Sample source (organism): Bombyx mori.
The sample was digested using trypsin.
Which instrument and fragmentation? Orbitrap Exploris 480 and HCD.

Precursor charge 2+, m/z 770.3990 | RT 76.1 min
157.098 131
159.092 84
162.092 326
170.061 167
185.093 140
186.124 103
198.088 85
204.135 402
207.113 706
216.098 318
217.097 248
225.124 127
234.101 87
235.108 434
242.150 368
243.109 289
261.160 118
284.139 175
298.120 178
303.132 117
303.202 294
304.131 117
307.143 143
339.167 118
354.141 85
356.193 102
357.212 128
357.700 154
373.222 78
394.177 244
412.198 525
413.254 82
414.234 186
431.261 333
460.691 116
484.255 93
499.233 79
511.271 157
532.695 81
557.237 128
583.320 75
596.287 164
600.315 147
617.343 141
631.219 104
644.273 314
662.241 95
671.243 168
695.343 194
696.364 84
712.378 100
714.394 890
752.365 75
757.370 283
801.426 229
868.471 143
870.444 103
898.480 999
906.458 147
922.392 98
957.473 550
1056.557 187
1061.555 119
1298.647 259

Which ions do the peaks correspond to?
{"y2 +C(cam)K": 307.143, "y3 +S": 394.177, "y4 +Y": 557.237, "y5 +S": 644.273, "y6 +L": 757.370, "y7 +I": 870.444, "y8 +S": 957.473, "y9 +V": 1056.557, "y11 +NQ": 1298.647, "b2 +LQ": 242.150, "b3 +N": 356.193, "b4 +Q": 484.255, "b5 +V": 583.320, "b2-NH3": 225.124, "b3-NH3": 339.167}

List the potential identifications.
LQNQVSILSYSC(cam)K 99%